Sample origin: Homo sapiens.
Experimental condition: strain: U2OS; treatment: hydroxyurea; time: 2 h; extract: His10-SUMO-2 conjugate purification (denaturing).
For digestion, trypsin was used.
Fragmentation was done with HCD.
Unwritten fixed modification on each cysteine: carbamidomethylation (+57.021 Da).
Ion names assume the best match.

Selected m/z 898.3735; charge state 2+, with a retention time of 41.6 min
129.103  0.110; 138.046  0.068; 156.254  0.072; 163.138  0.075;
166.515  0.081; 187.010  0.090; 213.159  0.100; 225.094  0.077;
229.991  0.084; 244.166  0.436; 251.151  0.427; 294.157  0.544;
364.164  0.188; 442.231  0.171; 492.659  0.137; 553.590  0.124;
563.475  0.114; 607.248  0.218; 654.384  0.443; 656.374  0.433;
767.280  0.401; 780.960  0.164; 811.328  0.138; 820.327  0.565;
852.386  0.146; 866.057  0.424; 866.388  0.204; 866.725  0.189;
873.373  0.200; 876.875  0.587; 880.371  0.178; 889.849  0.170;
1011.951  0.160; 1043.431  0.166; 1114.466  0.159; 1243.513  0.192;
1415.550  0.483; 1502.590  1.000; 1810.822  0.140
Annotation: y3 at 364.164 | y5 at 607.248 | y6 at 767.280 | y7 at 880.371 | y8 at 1043.431 | y9 at 1114.466 | y10 at 1243.513 | y12 at 1415.550 | y13 at 1502.590 | y14++ at 820.327 | b2 at 294.157 | y14-H2O++ at 811.328 | a1 at 129.103 | prec-NH3++ at 889.849
Top hit: (+43.01)-IHSGDEAYICNECGK (prob. 99%)
PTMs: carbamylation on the N-terminus | Bond coverage: 10 of 14 | Measured neutral mass: 1794.732 Da | Order not fixed by the main ion series: G4-D5, N11-E12, C13-K15